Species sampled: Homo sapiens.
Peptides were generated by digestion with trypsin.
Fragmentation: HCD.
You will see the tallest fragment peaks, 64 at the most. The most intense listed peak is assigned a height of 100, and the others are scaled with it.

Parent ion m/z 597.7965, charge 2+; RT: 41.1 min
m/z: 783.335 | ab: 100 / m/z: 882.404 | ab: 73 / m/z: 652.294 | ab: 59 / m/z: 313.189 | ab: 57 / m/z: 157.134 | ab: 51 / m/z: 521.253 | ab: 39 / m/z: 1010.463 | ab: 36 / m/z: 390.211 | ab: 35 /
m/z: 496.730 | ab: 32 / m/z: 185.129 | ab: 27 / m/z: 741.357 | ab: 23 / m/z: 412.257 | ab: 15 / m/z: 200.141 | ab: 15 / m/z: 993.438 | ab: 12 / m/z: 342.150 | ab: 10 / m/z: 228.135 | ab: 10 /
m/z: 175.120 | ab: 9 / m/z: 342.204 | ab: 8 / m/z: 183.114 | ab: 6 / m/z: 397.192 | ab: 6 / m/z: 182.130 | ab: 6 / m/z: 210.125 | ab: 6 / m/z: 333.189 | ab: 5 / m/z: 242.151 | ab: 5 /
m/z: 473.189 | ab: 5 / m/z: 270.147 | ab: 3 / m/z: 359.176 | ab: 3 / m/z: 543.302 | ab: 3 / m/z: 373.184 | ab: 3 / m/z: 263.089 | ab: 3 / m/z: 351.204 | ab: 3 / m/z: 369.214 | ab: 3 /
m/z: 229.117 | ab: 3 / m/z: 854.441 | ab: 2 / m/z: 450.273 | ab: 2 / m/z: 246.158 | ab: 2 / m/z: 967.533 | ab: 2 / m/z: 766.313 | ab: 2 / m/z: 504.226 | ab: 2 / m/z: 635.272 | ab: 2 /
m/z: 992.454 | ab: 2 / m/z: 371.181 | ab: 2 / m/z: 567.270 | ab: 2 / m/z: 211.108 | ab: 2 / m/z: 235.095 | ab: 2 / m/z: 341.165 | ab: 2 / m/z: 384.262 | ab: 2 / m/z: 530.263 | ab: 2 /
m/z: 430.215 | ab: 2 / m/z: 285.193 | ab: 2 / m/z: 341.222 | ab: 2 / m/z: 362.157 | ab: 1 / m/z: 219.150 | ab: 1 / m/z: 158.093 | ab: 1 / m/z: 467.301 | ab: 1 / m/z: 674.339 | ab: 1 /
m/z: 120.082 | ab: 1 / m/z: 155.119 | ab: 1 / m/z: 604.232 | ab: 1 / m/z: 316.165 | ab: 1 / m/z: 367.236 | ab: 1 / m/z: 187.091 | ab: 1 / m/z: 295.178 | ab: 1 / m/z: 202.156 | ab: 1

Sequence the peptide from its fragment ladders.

For the precursor at m/z 597.7965 in charge state 2+, the neutral mass is 1193.578 Da.

y ions read from the C-terminal end; the starting point is water plus a proton (19.018):
y1 175.120: +156.102 = R
y2 246.158: +71.038 = A
y3 333.189: +87.031 = S
y4 390.211: +57.022 = G
y5 521.253: +131.042 = M
y6 652.294: +131.041 = M
y7 783.335: +131.041 = M
y8 882.404: +99.069 = V
y9 1010.463: +128.059 = Q
Subtracting the last y ion from MH+: 184.12 = a gap consistent with A + L/I

b series, N-terminal end first, starting from the mass of a proton (1.007):
b2 185.129: +184.122 = a gap consistent with A + L/I
b3 313.189: +128.060 = Q
b4 412.257: +99.068 = V
b5 543.302: +131.045 = M
b6 674.339: +131.037 = M

The steps fix [184.122 Da]QVMMMGSAR, where a mass stands for residues that they leave open.

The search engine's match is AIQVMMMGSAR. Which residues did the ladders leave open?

AI weighs 184.121, for the gap of 184.122.
Calculated mass 1193.572 Da; observed 1193.578 Da.

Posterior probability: 99%
Peak assignments:
- y1, 175.120
- y2, 246.158
- y3, 333.189
- y4, 390.211
- y5, 521.253
- y6, 652.294
- y7, 783.335
- y8, 882.404
- y9, 1010.463
- b2, 185.129
- b3, 313.189
- b4, 412.257
- b5, 543.302
- b6, 674.339
- y1-NH3, 158.093
- y3-NH3, 316.165
- y4-NH3, 373.184
- y5-NH3, 504.226
- y6-NH3, 635.272
- y7-NH3, 766.313
- y9-H2O, 992.454
- y9-NH3, 993.438
- y9-H2O^2+, 496.730
- b3-H2O, 295.178
- a2, 157.134
- a3, 285.193
- a4, 384.262
- QV-CO internal, 200.141
- QV internal, 228.135
- MM-CO internal, 235.095
- IQ internal, 242.151
- MM internal, 263.089
- IQV internal, 341.222
- QVM internal, 359.176
- VMM internal, 362.157